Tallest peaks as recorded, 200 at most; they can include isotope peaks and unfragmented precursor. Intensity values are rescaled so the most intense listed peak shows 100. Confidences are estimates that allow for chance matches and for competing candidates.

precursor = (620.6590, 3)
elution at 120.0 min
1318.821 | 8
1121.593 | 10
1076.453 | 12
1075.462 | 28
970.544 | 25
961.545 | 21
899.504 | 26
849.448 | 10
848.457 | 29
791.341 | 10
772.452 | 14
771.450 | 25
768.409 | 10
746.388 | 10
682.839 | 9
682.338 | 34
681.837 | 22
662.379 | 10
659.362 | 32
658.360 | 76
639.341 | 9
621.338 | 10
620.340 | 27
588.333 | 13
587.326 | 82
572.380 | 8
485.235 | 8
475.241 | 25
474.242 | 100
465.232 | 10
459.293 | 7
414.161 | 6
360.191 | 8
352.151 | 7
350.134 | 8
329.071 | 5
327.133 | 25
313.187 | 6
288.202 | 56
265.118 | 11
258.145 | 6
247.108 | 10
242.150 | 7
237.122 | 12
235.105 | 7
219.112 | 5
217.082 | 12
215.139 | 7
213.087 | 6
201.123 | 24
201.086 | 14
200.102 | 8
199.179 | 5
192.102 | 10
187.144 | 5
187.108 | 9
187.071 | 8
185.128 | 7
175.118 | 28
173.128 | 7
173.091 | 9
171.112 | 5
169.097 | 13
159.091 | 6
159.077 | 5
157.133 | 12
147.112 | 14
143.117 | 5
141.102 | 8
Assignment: YTISPDNVAQLAIGNQR (0.99)
Error: +0.8 ppm | Matched intensity: 53% | Cleavages seen: 9 of 16 | From protein: Poxvirus G6 (B9G79_01545, A0A1Z3N4D7) | Position in protein: 474-490 | Protein's organism: Bdellovibrio bacteriovorus
Annotated peaks:
  143.117 int VA-CO
  157.133 int LA-CO
  171.112 int VA
  173.128 int IS-CO
  175.118 y1
  185.128 int LA
  187.144 int TI-CO
  200.102 int AQ
  201.123 int IS
  213.087 int PD
  215.139 int TI
  237.122 a2
  242.150 int QL
  247.108 b2-H2O
  265.118 b2
  313.187 int AQL
  360.191 b3-H2O
  414.161 int SPDN
  465.232 b4
  474.242 y4
  475.241 y4 iso1
  587.326 y5
  588.333 y5 iso1
  658.360 y6
  659.362 y6 iso1
  771.450 y7
  772.452 y7 iso1
  899.504 y8
  970.544 y9

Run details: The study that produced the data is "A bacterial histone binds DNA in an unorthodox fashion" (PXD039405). Proteins were subjected to digestion with trypsin. The peptide ions were fragmented by HCD.